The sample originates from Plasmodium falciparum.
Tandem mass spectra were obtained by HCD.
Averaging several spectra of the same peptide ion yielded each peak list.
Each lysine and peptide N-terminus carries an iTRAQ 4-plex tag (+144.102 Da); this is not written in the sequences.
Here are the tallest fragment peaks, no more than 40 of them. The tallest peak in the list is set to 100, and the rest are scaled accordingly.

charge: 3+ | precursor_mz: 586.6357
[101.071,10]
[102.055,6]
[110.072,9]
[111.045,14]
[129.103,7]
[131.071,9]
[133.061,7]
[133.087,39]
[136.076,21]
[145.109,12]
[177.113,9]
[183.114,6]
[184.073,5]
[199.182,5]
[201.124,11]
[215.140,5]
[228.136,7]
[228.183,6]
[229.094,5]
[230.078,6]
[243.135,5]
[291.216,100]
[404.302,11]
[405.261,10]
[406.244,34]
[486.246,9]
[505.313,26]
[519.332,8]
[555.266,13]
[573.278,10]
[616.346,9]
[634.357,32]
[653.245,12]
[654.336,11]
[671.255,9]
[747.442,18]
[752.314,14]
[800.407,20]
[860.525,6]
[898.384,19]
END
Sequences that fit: {"SAS[Phospho]NSVQIIEVDK": "75%", "S[Phospho]ASNSVQIIEVDK": "20%"}
The peaks do not settle the modification site.
Labelled peaks, assuming the first: 101.071 immonium Q; 102.055 immonium E; 145.109 cleaved tag; 215.140 int IE-CO; 228.136 int VQ; 243.135 int IE; 291.216 y1; 406.244 y2; 486.246 b4-H3PO4; 505.313 y3; 573.278 b5-H3PO4; 616.346 y4-H2O; 634.357 y4; 653.245 b5-H2O; 671.255 b5; 747.442 y5; 752.314 b6-H2O; 800.407 b7-H3PO4; 860.525 y6; 898.384 b7